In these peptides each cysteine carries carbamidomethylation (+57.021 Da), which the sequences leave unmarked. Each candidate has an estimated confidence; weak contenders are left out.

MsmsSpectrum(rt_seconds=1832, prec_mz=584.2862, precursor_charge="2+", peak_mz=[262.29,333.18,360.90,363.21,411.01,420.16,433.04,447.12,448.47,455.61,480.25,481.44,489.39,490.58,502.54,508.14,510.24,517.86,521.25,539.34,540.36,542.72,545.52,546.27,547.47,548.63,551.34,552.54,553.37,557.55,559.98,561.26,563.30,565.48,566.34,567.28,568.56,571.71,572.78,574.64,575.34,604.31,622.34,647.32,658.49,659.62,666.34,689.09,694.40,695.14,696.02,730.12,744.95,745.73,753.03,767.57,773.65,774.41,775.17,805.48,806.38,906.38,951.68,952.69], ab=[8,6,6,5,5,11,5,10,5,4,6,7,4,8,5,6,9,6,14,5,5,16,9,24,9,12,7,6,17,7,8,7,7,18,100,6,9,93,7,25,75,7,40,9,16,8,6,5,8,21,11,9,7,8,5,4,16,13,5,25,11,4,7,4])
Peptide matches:
1. (-17.03)-QYTGLTTGTSR 99%
Precursor error: +0.9 ppm
Bond coverage: 5 of 10
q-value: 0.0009
Observed mass: 1166.558 Da
Fragment ions:
575.34 precursor-H2O++
622.34 y6
805.48 b8
546.27 b5
521.25 y5
420.16 y4
806.38 b8 isotope
547.47 b5 isotope
647.32 b6
262.29 y2
604.31 y6-H2O
363.21 y3
906.38 b9

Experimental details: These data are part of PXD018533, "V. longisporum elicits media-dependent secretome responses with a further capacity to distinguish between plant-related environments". The sample was obtained from Verticillium longisporum. Sample conditions: strain: Vl43; material: culture supernatant (exoproteome); medium: simulated xylem medium; time: 4 days in test medium after 4 days pre-culture. Digestion protease: trypsin. Instrument: LTQ Orbitrap Velos, CID. Expect fragment mass errors of up to 0.5 m/z.